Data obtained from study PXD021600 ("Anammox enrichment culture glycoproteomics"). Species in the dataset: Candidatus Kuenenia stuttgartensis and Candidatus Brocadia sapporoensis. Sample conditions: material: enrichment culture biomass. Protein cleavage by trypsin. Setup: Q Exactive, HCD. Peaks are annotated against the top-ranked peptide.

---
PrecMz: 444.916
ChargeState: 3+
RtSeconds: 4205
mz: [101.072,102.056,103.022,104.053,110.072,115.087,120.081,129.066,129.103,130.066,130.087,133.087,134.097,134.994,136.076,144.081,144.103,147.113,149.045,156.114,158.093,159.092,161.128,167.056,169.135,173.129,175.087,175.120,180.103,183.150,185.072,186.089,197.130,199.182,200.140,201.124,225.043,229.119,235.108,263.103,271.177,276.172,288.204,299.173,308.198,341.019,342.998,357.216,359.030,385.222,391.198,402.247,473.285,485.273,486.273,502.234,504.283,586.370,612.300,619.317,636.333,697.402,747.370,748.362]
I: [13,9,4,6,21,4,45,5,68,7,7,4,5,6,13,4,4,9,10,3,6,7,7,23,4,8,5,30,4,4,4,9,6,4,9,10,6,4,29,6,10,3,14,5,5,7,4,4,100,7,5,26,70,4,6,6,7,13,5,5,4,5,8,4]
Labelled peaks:
mz,ion
101.07,imm(Q)
120.08,imm(F)
158.09,y1-17
175.12,y1
235.11,a2
263.10,b2
271.18,y2-17
288.20,y2
299.17,internal IAN
357.22,internal KID
385.22,y3-17
391.20,b3
402.25,y3
473.29,y4
485.27,internal KIDQ
486.27,b4-18
504.28,b4
586.37,y5
619.32,b5
697.40,y6-17
747.37,b6
Sequence: DFKIDQIANIR
Probability correct: 0.99
Modified residues: none | Monoisotopic mass: 1331.7197 Da | Cleavages seen: 9 of 10 | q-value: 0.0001 | Organism: Kuenenia stuttgartiensis | Measured neutral mass: 1331.726 Da | Order not fixed by the main ion series: D1-F2